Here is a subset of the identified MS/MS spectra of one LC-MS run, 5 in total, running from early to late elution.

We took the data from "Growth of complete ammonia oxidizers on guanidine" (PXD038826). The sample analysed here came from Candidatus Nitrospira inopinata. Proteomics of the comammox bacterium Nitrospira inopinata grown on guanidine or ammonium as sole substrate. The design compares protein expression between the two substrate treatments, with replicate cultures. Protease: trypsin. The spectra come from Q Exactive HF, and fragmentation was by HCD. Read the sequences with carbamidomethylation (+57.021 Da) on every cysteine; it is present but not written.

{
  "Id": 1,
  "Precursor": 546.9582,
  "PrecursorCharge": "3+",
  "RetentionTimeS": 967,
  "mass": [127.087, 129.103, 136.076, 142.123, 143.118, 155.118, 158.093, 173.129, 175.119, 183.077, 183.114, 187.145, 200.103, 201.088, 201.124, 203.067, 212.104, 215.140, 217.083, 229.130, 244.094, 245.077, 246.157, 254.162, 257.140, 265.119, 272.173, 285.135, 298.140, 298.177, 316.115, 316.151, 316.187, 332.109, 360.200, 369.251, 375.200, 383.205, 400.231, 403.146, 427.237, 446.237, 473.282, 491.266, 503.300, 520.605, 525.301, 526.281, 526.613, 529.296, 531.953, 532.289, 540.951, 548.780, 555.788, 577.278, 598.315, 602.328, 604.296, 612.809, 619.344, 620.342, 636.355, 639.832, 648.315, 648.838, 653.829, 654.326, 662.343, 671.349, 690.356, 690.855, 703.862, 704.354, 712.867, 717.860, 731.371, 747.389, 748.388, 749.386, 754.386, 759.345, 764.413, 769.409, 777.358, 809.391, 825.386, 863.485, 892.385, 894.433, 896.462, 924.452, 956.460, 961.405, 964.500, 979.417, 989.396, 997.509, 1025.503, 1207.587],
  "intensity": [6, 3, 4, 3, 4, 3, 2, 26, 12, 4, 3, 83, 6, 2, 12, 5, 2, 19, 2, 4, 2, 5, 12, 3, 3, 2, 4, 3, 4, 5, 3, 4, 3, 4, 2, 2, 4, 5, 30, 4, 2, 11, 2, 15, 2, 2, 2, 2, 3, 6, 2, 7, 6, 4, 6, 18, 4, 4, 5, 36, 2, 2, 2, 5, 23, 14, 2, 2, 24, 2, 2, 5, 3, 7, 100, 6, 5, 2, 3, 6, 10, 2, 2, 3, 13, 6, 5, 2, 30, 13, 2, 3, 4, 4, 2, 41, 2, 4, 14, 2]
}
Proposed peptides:
1. TLTVNEARPQEPRQ (confidence 0.99)
Modified residues: none | Formula: C68H115N23O24 | Calculated mass: 1637.8485 Da | Backbone bonds with an ion: 8 of 13 | Organism: Candidatus Nitrospira | Measured neutral mass: 1637.853 Da
Matched peaks: y12^2 at 712.867 | a2 at 187.145 | y10^2 at 612.809 | y3 at 400.231 | TV-CO internal at 173.129 | y11^2 at 662.343 | b2 at 215.140 | y8^2 at 491.266 | TV internal at 201.124 | y6 at 754.386 | y12-NH3^2 at 704.354 | b5 at 529.296 | precursor-H2O^3 at 540.951 | b3-H2O at 298.177 | y3-NH3 at 383.205 | y10-NH3^2 at 604.296 | EA-H2O internal at 183.077 | RP internal at 254.162 | b3 at 316.187 | y13^2 at 769.409 | y12-H2O^2 at 703.862 | TV-H2O internal at 183.114 | y10-NH3 at 1207.587 | NE internal at 244.094 | y11-NH3^2 M+1 at 654.326 | y11-NH3^2 at 653.829 | y8-NH3 at 964.500 | EA internal at 201.088

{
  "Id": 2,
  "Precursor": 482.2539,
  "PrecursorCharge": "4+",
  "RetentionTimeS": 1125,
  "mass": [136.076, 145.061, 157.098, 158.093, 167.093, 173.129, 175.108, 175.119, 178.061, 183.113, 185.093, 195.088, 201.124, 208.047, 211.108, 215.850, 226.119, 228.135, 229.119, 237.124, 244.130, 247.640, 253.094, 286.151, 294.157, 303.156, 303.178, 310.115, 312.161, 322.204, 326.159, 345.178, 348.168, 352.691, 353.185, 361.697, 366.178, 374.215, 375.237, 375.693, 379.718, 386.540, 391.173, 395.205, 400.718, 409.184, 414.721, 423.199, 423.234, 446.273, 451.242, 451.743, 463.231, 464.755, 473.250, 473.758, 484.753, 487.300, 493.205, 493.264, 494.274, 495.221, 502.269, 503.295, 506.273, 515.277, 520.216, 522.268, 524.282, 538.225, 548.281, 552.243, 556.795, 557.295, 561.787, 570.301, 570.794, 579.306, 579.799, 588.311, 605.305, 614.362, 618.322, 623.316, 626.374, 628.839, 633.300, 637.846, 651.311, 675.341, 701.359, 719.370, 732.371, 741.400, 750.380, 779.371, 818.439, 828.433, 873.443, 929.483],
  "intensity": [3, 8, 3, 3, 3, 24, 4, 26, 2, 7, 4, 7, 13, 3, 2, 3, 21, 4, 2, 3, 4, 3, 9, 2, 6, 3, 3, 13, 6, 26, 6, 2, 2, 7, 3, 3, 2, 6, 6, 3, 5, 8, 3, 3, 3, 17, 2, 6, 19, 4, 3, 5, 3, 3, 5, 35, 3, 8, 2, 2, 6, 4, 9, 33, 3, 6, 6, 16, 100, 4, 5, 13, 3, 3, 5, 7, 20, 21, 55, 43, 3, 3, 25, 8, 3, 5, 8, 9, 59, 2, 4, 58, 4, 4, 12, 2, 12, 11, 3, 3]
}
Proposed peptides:
1. VGHDLEVQTTSDRLAQR via the M+1 peak (confidence 0.99)
Modified residues: none | Formula: C79H133N27O29 | Calculated mass: 1923.9763 Da | Backbone bonds with an ion: 15 of 16 | Organism: Candidatus Nitrospira | Measured neutral mass: 1924.986 Da (M+1 peak)
Matched peaks: y9^2 at 524.282 | b6 at 651.311 | y10-NH3^2 at 579.799 | y10^2 at 588.311 | y8^2 at 473.758 | y5^2 at 322.204 | y1 at 175.119 | y10-H2O^2 at 579.306 | y7^2 at 423.234 | b4 at 409.184 | b5 at 522.268 | DL-CO internal at 201.124 | GHD internal at 310.115 | b7 at 750.380 | y7-NH3 at 828.433 | HD internal at 253.094 | y11^2 at 637.846 | b6-H2O at 633.300 | y4 at 487.300 | a6 at 623.316 | GH internal at 195.088 | b6^2 at 326.159 | GHDL internal at 423.199 | b3 at 294.157 | y3 at 374.215 | a5 at 494.274 | y9-H2O^2 at 515.277 | y6^2 at 379.718 | y11-H2O^2 at 628.839 | HDLE internal at 495.221 | y6-NH3 at 741.400 | b7-H2O at 732.371 | VQ internal at 228.135 | y1-NH3 at 158.093 | y13^3 at 506.273 | y5-NH3 at 626.374 | y8-H2O^2 at 464.755 | b7^2 at 375.693 | y8-NH3 at 929.483 | b4-H2O at 391.173 | y2 at 303.178 | b2 at 157.098 | GH-CO internal at 167.093 | DL internal at 229.119 | HDL internal at 366.178 | y2-NH3 at 286.151 | y7-NH3^2 at 414.721

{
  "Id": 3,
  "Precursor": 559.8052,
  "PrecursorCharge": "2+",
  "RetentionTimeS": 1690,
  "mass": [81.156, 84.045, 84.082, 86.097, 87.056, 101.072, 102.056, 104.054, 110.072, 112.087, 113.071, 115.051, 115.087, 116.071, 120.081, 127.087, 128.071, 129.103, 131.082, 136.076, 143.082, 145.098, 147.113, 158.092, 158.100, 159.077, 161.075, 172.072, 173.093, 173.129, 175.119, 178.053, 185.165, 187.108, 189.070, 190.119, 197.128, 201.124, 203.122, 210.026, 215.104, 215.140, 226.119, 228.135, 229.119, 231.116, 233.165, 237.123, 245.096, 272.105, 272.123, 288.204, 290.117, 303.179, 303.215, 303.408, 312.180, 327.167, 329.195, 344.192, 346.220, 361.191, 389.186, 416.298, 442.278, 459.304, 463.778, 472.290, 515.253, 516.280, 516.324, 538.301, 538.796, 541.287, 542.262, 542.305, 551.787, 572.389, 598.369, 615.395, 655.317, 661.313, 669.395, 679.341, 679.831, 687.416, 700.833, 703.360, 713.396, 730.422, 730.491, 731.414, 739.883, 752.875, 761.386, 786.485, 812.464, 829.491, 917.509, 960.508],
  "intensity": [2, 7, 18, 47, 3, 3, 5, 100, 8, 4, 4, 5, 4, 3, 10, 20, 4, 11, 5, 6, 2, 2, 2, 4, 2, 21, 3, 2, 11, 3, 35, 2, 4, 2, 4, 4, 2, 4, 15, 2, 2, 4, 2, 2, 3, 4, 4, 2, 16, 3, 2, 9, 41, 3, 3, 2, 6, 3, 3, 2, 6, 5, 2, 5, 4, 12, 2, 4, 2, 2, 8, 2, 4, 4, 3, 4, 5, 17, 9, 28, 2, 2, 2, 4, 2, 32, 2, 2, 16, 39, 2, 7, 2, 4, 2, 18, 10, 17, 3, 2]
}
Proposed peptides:
1. TGMVDGVLK(carb)R (confidence 0.90)
Modified residues: carbamylation on K9 | Formula: C46H83N15O15S | Calculated mass: 1117.5914 Da | Backbone bonds with an ion: 7 of 9 | Organism: Candidatus Nitrospira | Measured neutral mass: 1117.596 Da
Matched peaks: imm(M) at 104.054 | imm(L/I) at 86.097 | b3 at 290.117 | y6 at 730.422 | y1 at 175.119 | y5 at 615.395 | b2 at 159.077 | y7 at 829.491 | y6-NH3 at 713.396 | MV-CO internal at 203.122 | y3 at 459.304 | y7-NH3 at 812.464 | y5-NH3 at 598.369 | y2 at 346.220 | a2 at 131.082 | a4 at 361.191 | y3-NH3 at 442.278 | y1-NH3 at 158.092 | GM internal at 189.070 | MV internal at 231.116 | imm(R-NH3) at 112.087 | y2-NH3 at 329.195 | b3-H2O at 272.105 | GM-CO internal at 161.075 | VDG internal at 272.123 | b4 at 389.186 | VD internal at 215.104 | VD-CO internal at 187.108

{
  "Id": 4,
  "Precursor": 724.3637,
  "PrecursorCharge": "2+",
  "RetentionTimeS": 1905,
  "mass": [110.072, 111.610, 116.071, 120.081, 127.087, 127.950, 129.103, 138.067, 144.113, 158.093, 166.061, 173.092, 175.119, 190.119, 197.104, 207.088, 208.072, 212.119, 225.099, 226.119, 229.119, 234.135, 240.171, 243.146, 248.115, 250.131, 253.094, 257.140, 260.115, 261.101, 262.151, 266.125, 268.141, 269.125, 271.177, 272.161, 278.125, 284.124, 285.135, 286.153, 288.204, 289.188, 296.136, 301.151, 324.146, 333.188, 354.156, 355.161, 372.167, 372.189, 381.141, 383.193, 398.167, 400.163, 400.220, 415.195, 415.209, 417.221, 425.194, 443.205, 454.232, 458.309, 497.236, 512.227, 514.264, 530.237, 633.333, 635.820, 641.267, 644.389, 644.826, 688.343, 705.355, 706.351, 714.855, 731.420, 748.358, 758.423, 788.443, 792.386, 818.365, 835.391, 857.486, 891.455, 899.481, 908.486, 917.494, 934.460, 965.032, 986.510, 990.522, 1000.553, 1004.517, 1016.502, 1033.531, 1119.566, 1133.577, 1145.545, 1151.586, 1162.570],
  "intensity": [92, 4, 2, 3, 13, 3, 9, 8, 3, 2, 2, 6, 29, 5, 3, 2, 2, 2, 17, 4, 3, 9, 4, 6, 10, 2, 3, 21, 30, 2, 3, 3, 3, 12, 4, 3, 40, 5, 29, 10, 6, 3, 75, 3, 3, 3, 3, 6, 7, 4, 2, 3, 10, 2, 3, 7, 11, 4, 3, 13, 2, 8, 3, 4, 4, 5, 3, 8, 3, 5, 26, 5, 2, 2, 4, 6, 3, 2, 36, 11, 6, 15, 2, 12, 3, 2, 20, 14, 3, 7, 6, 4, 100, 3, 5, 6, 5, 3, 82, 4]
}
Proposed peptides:
1. ASHFSEGSWGIIR via the M+1 peak (confidence 0.99)
Modified residues: none | Formula: C65H95N19O19 | Calculated mass: 1445.7052 Da | Backbone bonds with an ion: 11 of 12 | Organism: Candidatus Nitrospira | Measured neutral mass: 1446.713 Da (M+1 peak)
Matched peaks: y9 at 1004.517 | imm(H) at 110.072 | y10 at 1151.586 | b3 at 296.136 | b3-H2O at 278.125 | y7 at 788.443 | y1 at 175.119 | HF internal at 285.135 | y11^2 at 644.826 | HF-CO internal at 257.140 | y8 at 917.494 | SH internal at 225.099 | b4 at 443.205 | a4 at 415.209 | y4 at 458.309 | y11-H2O^2 at 635.820 | SHF internal at 372.167 | y9-H2O at 986.510 | y2 at 288.204 | y6 at 731.420 | y10-H2O at 1133.577 | y5 at 644.389 | y12^2 at 688.343 | b5 at 530.237 | y2-NH3 at 271.177 | precursor-H2O^2 at 714.855 | b5-H2O at 512.227 | b6-H2O at 641.267 | imm(F) at 120.081 | SH-CO internal at 197.104 | y8-H2O at 899.481 | b4-H2O at 425.194 | SHF-H2O internal at 354.156 | a3 at 268.141 | y1-NH3 at 158.093 | SH-H2O internal at 207.088

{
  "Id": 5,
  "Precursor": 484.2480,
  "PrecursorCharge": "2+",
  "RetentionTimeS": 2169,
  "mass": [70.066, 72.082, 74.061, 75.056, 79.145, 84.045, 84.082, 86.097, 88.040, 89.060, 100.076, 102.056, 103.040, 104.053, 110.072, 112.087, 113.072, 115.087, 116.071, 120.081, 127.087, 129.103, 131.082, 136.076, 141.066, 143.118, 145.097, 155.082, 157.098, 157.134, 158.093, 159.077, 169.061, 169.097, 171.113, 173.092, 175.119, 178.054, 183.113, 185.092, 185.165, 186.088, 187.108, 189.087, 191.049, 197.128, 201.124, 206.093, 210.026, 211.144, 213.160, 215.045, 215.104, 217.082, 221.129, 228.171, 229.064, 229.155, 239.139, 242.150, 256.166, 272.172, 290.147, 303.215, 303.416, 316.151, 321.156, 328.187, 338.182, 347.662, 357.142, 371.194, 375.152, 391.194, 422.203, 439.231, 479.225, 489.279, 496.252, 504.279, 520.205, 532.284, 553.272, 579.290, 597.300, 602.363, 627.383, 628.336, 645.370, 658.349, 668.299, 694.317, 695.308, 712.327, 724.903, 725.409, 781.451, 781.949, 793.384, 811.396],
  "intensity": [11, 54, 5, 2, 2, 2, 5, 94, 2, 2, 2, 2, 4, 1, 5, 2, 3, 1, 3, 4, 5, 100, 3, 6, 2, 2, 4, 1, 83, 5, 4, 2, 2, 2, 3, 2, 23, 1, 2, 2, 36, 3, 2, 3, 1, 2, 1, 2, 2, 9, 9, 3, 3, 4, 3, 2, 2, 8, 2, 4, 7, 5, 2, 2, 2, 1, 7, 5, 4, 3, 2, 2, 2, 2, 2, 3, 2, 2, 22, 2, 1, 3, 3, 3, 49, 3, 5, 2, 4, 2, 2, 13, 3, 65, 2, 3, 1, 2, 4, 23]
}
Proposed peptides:
1. (carb)-LVDTGTYR (confidence 0.85)
2. none of these (confidence 0.15)
Modified residues: carbamylation on the N-terminus | Formula: C41H66N12O15 | Calculated mass: 966.4771 Da | Backbone bonds with an ion: 7 of 7 | Organism: Candidatus Nitrospira | Measured neutral mass: 966.481 Da
Matched peaks: a1 at 129.103 | imm(L/I) at 86.097 | b1 at 157.098 | y6 at 712.327 | imm(V) at 72.082 | y5 at 597.300 | y7 at 811.396 | y1 at 175.119 | y4 at 496.252 | y6-H2O at 694.317 | y2-NH3 at 321.156 | b2 at 256.166 | imm(Y) at 136.076 | imm(T) at 74.061 | y1-NH3 at 158.093 | y2 at 338.182 | DT internal at 217.082 | y5-H2O at 579.290 | y3 at 439.231 | y6-NH3 at 695.308 | TG-CO internal at 131.082 | y6-H2O^2 at 347.662 | DT-CO internal at 189.087 | VD internal at 215.104 | TG internal at 159.077 | y5-H2O^2 at 290.147 | imm(R-NH3) at 112.087 | VD-CO internal at 187.108 | a2 at 228.171 | b3 at 371.194 | DTGT internal at 375.152 | imm(D) at 88.040 | y4-NH3 at 479.225 | TG-H2O internal at 141.066 | y3-NH3 at 422.203 | VDT internal at 316.151